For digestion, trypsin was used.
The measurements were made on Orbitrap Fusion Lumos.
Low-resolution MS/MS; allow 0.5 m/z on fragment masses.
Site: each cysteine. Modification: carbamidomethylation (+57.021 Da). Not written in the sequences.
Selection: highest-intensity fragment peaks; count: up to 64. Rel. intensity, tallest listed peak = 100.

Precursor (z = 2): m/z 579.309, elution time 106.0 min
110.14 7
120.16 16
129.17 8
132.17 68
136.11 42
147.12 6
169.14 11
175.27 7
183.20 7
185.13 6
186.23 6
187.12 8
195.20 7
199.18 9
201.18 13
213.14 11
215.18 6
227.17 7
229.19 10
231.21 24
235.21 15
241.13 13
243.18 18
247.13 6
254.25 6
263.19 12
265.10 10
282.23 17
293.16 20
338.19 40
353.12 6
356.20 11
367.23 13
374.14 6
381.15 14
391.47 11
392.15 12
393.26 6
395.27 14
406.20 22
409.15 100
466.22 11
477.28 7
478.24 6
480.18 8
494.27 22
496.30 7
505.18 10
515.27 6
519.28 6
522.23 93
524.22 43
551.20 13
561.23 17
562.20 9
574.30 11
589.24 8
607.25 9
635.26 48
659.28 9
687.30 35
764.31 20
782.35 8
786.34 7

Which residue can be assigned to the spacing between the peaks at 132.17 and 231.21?
The interval measures 99.04 and matches valine (V), residue mass 99.07.

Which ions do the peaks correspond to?
m/z 409.15: b4
m/z 522.23: b5
m/z 132.17: y1
m/z 635.26: b6
m/z 136.11: Imm-Y
m/z 338.19: b3
m/z 231.21: y2
m/z 494.27: a5
m/z 764.31: b7
m/z 381.15: a4
m/z 241.13: b2
m/z 392.15: b4-NH3
m/z 213.14: a2 or y2-H2O
m/z 505.18: b5-NH3 or y4-H2O

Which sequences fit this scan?
[-17.0265]-QEPALIEYVI 99%

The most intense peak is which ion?
The peak at m/z 409.15 is the ion b4, which here means the first 4 residues (QEPA), charge 1+.

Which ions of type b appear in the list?
b2, b3, b4, b5, b6 and b7.

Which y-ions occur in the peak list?
y1 and y2.

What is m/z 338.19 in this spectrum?
The signal at m/z 338.19 is annotated b3: the first 3 residues (QEP), charge 1+.